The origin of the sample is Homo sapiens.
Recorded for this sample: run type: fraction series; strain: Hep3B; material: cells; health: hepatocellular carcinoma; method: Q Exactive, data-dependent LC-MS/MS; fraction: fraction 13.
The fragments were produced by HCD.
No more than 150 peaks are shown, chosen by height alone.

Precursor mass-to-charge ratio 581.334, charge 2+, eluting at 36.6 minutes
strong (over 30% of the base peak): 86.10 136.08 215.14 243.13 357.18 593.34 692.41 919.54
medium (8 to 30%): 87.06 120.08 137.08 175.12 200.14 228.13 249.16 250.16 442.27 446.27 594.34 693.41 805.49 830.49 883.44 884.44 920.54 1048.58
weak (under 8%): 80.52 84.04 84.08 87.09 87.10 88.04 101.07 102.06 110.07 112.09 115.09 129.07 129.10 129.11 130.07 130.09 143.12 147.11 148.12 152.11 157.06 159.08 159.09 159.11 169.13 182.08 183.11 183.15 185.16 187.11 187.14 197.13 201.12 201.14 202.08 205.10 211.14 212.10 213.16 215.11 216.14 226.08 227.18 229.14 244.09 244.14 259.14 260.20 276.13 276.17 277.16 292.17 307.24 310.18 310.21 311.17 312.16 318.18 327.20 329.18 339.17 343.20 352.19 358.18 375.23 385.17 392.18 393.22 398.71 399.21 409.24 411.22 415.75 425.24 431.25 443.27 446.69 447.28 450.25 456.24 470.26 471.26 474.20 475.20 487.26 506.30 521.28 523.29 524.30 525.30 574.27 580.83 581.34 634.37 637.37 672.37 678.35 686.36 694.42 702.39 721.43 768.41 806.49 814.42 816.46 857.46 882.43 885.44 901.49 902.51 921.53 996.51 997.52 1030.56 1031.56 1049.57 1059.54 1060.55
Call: LENIVFAVTR
P(correct): 0.99
Theoretical neutral mass: 1160.6554 Da
Intensity explained: 70%
Cleavages seen: 9 of 9
From protein: All trans-polyprenyl-diphosphate synthase PDSS2 (PDSS2, Q86YH6)
Taxon: Homo sapiens
Precursor neutral mass: 1160.653 Da
Residues whose order the peaks leave open: none
Ion assignments: 86.10 [imm. L/I] | 692.41 [y6] | 593.34 [y5] | 919.54 [y8] | 357.18 [b3] | 215.14 [a2] | 243.13 [b2] | 200.14 [internal NI-CO] | 693.41 [y6 M+1] | 920.54 [y8 M+1] | 120.08 [imm. F] | 805.49 [y7] | 446.27 [y4] | 594.34 [y5 M+1] | 175.12 [y1] | 228.13 [internal NI] | 87.06 [imm. N] | 442.27 [a4] | 1048.58 [y9] | 806.49 [y7 M+1] | 102.06 [imm. E] | 470.26 [b4] | 244.09 [internal EN] | 87.10 [imm. L/I M+1] | 327.20 [internal NIV] | 921.53 [y8 M+2] | 375.23 [y3] | 84.04 [imm. E-H2O] | 259.14 [y2-NH3] | 1049.57 [y9 M+1] | 276.17 [y2] | 318.18 [internal VFA] | 456.24 [internal ENIV] | 226.08 [internal EN-H2O] | 183.11 [internal VT-H2O] | 339.17 [b3-H2O] | 213.16 [internal IV] | 244.14 [b2 M+1] | 581.34 [precursor²⁺] | 447.28 [y4 M+1] | 201.12 [internal VT] | 216.14 [a2 M+1] | 471.26 [b4 M+1] | 329.18 [a3] | 443.27 [a4 M+1] | 694.42 [y6 M+2] | 229.14 [internal NI M+1] | 902.51 [y8-NH3] | 185.16 [internal IV-CO] | 1030.56 [y9-H2O] | 201.14 [internal NI-CO M+1] | 1031.56 [y9-H2O M+1] | 112.09 [imm. R-NH3]